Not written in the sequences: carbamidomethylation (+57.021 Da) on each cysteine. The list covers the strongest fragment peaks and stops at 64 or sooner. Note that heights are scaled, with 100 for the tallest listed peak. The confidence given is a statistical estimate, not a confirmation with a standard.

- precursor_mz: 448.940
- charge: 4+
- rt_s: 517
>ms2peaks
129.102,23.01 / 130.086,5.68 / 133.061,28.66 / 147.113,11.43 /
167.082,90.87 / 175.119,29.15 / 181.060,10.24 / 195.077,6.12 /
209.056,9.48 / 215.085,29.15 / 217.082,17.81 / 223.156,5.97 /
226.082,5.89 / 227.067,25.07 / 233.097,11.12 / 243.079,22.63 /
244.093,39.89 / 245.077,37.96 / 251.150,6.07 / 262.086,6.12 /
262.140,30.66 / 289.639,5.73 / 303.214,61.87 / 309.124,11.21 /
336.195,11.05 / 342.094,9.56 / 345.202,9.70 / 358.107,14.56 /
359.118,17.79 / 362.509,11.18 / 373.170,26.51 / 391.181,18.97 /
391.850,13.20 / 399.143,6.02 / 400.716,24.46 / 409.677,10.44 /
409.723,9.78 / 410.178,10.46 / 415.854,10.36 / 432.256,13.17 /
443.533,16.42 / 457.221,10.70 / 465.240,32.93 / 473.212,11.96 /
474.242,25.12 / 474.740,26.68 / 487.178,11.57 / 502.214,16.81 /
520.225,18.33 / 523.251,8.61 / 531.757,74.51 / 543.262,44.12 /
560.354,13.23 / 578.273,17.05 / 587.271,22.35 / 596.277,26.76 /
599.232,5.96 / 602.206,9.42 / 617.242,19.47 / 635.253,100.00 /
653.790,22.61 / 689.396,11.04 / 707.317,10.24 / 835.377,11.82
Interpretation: DQDQDEDEEEKEKR [probable]
Share of listed intensity explained: 41% | Source protein: General transcription factor IIF subunit 1 (GTF2F1, P35269) | Protein positions: 184-197 | Organism: Homo sapiens | Precursor neutral mass: 1791.731 Da | Order not shown by the fragments: D1-Q2
Fragment matches: 175.119: y1, 303.214: y2, 432.256: y3, 560.354: y4, 689.396: y5, 345.202: y5(2+), 409.723: y6(2+), 474.242: y7(2+), 531.757: y8(2+), 596.277: y9(2+), 653.790: y10(2+), 244.093: b2, 359.118: b3, 487.178: b4, 602.206: b5, 336.195: y5-H2O(2+), 400.716: y6-H2O(2+), 465.240: y7-H2O(2+), 523.251: y8-NH3(2+), 587.271: y9-H2O(2+), 226.082: b2-H2O, 227.067: b2-NH3, 342.094: b3-NH3, 474.740: y7(2+) M+1

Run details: In terms of species, the sample is from Homo sapiens. Recorded for this sample: material: peripheral blood mononuclear cell nuclear extract; treatment: none (nuclear proteome); extract: nuclear extract, FASP digest; method: label-free, SAX fractionation; fraction: SAX pH 3. Peptides were produced with trypsin as the protease. Fragmentation used: HCD.